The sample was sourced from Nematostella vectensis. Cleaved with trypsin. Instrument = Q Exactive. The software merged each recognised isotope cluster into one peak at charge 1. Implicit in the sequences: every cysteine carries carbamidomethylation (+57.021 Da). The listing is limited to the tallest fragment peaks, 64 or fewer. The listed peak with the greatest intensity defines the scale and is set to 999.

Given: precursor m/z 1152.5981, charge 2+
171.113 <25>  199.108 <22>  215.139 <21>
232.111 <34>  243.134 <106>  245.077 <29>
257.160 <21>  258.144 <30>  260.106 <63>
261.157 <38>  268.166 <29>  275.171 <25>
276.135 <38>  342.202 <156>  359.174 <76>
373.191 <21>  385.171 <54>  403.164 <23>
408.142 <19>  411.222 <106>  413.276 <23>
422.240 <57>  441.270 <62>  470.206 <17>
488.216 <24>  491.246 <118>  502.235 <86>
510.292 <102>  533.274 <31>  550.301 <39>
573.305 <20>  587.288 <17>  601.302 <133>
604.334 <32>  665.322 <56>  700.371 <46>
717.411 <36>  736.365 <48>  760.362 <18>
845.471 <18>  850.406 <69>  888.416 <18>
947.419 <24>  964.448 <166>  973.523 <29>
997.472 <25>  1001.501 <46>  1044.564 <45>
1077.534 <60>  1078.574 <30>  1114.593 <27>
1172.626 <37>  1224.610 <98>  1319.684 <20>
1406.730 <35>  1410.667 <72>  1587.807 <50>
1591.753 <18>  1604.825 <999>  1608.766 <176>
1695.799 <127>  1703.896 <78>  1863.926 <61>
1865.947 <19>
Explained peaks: 261.157 (y2), 491.246 (y4), 604.334 (y5), 717.411 (y6), 845.471 (y7), 973.523 (y8), 1044.564 (y9), 1172.626 (y10), 1319.684 (y11), 1406.730 (y12), 1604.825 (y14), 1703.896 (y15), 1863.926 (y16), 243.134 (b2), 342.202 (b3), 441.270 (b4), 601.302 (b5), 700.371 (b6), 215.139 (a2), 413.276 (a4), 573.305 (a5), 171.113 (internal PT-CO), 199.108 (internal PT), 232.111 (internal VC-CO), 260.106 (internal VC), 276.135 (internal FQ), 359.174 (internal VVC), 488.216 (internal EVVC)
Sequences that fit:
1. LEVVCVPTSFQAQQLITENK, 99%
PTMs: only the fixed ones | Calculated monoisotopic mass: 2303.1831 Da | Explained intensity: 56% | Cleavages seen: 15 of 19 | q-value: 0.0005 | Source protein: Ribose-5-phosphate isomerase (NEMVEDRAFT_v1g247895, A7SX61)